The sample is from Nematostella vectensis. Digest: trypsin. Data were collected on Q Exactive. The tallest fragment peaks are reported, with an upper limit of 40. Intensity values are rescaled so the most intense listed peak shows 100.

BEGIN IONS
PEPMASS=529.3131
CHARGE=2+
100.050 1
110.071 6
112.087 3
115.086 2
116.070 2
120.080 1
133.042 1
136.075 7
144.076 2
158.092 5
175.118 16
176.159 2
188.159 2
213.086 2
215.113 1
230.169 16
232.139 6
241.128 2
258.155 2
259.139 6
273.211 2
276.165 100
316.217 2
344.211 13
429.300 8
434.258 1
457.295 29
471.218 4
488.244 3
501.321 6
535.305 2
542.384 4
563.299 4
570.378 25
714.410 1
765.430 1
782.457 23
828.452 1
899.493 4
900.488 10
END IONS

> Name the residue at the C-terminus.
R, arginine.

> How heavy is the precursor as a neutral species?
Subtract 1.00728 from the m/z and multiply the result by 2: 1056.612 Da.

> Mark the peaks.
175.118 = y1, 276.165 = y2, 488.244 = y4, 714.410 = y6, 344.211 = b1, 457.295 = b2, 570.378 = b3, 782.457 = b5, 158.092 = y1-NH3, 258.155 = y2-H2O, 259.139 = y2-NH3, 471.218 = y4-NH3, 765.430 = b5-NH3, 316.217 = a1, 429.300 = a2, 542.384 = a3, 213.086 = int(PD), 112.087 = imm. R-NH3, 230.169 = tag ion

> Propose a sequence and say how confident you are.
[+229.1629]-NLIPDTR
Posterior probability: 0.95

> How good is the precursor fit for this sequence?
The error is -1.3 ppm relative to the theoretical m/z of 529.3138.

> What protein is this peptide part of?
Endothelin-converting enzyme 1 (NEMVEDRAFT_v1g172129, A7SMH5), residues 26 to 32.

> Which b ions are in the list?
b1, b2, b3 and b5.